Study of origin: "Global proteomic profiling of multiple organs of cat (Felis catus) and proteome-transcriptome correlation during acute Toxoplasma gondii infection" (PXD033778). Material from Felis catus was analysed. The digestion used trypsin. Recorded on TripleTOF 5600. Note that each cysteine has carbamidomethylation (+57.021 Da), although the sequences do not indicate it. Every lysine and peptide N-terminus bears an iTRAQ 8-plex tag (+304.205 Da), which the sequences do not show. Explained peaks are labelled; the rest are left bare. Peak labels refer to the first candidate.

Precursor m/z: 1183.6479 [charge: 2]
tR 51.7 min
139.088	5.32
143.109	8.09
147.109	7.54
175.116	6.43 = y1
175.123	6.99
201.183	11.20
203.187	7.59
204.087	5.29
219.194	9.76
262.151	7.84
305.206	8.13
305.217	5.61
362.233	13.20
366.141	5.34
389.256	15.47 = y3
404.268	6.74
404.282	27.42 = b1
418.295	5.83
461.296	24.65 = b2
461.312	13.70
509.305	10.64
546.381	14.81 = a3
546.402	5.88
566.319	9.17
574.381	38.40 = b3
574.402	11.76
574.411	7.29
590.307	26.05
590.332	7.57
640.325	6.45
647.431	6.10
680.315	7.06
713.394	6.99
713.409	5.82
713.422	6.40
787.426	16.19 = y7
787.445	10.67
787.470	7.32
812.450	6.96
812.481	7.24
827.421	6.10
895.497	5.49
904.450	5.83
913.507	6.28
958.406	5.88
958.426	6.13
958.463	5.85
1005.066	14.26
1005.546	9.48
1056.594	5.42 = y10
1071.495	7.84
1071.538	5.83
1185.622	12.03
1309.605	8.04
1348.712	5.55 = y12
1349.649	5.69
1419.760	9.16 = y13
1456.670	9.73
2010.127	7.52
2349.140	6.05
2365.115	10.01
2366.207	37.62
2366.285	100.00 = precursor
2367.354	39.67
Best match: VGLPEFAEYLGVPVSDTLR
Confidence in the match: 0.99
Modified residues: only the fixed ones; Precursor error: -1.0 ppm